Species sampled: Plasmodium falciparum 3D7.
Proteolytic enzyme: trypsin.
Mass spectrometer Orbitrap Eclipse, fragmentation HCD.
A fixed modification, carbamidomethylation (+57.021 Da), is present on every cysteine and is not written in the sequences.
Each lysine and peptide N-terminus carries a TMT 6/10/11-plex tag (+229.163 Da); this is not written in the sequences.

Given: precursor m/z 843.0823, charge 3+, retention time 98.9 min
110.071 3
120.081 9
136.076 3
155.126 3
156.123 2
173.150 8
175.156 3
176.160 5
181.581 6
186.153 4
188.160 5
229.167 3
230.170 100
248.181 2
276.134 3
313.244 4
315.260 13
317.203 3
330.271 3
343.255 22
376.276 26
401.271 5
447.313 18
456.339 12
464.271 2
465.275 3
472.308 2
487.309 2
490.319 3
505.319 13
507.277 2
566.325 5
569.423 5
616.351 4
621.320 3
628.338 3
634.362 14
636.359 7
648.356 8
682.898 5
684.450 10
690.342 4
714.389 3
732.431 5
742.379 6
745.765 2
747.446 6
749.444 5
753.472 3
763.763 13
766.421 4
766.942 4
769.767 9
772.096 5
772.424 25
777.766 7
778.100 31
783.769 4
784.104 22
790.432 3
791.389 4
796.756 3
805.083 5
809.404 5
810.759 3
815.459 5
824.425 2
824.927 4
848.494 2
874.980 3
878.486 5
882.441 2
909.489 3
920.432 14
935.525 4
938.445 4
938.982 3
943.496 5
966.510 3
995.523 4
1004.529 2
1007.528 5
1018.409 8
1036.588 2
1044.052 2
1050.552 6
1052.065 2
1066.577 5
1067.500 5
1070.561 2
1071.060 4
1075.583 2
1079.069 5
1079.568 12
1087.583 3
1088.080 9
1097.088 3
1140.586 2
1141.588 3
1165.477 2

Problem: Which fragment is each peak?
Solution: 230.170 -> tag ion, 315.260 -> a1, 343.255 -> b1, 376.276 -> y1, 447.313 -> y2, 456.339 -> b2, 569.423 -> b3, 648.356 -> y7^2+, 684.450 -> b4, 753.472 -> b5-98, 791.389 -> y5-18, 809.404 -> y5, 920.432 -> y6-18, 938.445 -> y6

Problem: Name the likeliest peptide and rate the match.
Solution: IILDS(+79.97)VS(+79.97)DKECSDAK (98%)